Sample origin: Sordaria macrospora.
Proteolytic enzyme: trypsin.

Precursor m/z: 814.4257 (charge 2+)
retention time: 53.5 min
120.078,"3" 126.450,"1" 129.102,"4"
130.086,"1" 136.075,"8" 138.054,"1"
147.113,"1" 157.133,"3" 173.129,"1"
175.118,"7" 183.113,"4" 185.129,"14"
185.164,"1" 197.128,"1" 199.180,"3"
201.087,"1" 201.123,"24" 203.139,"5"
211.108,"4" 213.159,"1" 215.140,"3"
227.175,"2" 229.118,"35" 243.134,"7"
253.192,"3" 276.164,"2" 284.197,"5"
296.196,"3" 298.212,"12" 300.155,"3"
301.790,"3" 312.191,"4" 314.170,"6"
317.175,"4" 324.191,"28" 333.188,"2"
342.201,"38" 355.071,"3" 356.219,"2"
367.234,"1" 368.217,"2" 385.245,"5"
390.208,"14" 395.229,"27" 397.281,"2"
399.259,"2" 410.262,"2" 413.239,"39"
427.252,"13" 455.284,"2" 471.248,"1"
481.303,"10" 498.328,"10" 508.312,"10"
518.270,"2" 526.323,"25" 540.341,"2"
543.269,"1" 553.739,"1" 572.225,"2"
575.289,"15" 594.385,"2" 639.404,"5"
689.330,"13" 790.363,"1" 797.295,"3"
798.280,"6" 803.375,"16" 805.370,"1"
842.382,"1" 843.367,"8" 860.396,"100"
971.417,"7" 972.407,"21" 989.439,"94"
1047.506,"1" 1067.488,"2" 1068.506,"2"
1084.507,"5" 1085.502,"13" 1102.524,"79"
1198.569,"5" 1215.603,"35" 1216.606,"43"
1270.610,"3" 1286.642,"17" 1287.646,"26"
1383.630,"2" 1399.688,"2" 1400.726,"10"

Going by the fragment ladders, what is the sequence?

For the precursor at m/z 814.4257 in charge state 2+, the neutral mass is 1626.837 Da.

Reading from the C-terminal end, the y series starts at water plus a proton (19.018):
y1 175.118: +156.100 = R
y2 276.164: +101.046 = T
y3 333.188: +57.024 = G
y4 390.208: +57.020 = G
y5 518.270: +128.062 = Q
y6 575.289: +57.019 = G
y7 689.330: +114.041 = N
y8 803.375: +114.045 = N
y9 860.396: +57.021 = G
y10 989.439: +129.043 = E
y11 1102.524: +113.085 = L/I
y12 1215.603: +113.079 = L/I
y13 1286.642: +71.039 = A
Last y ion to whole peptide (MH+): 341.20 = an unread stretch

b ladder, starting at 1.007 for a proton, read from the N-terminus:
b2 229.118: +228.111 = tentatively D + L/I, or E + V, or M + P, order unknown
b3 342.201: +113.083 = L/I
b4 413.239: +71.038 = A
b5 526.323: +113.084 = L/I
b6 639.404: +113.081 = L/I

So far the sequence reads [228.111]LALLEGNNGQGGTR, with masses in place of the unread parts. L stands for leucine or isoleucine, which have the same mass.

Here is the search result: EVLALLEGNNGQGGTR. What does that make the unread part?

EV weighs 228.111, for the gap of 228.111.
Whole peptide: calculated 1626.833 Da, measured 1626.837.

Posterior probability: 99%
Annotated peaks: [(157.133, "int(LA-CO)"), (175.118, "y1"), (185.129, "int(LA)"), (185.164, "int(VL-CO)"), (199.180, "int(LL-CO)"), (201.123, "a2"), (211.108, "b2-H2O"), (213.159, "int(VL)"), (215.140, "int(LE-CO)"), (227.175, "int(LL)"), (229.118, "b2"), (243.134, "int(LE)"), (276.164, "y2"), (284.197, "int(VLA)"), (298.212, "int(LAL)"), (300.155, "int(LEG)"), (324.191, "b3-H2O"), (333.188, "y3"), (342.201, "b3"), (356.219, "int(LLE)"), (385.245, "a4"), (390.208, "y4"), (395.229, "b4-H2O"), (397.281, "int(VLAL)"), (413.239, "b4"), (427.252, "int(ALLE)"), (498.328, "a5"), (508.312, "b5-H2O"), (518.270, "y5"), (526.323, "b5"), (575.289, "y6"), (639.404, "b6"), (689.330, "y7"), (803.375, "y8"), (842.382, "y9-H2O"), (843.367, "y9-NH3"), (860.396, "y9"), (971.417, "y10-H2O"), (972.407, "y10-NH3"), (989.439, "y10"), (1084.507, "y11-H2O"), (1085.502, "y11-NH3"), (1102.524, "y11"), (1198.569, "y12-NH3"), (1215.603, "y12"), (1216.606, "y12 iso1"), (1286.642, "y13"), (1287.646, "y13 iso1")]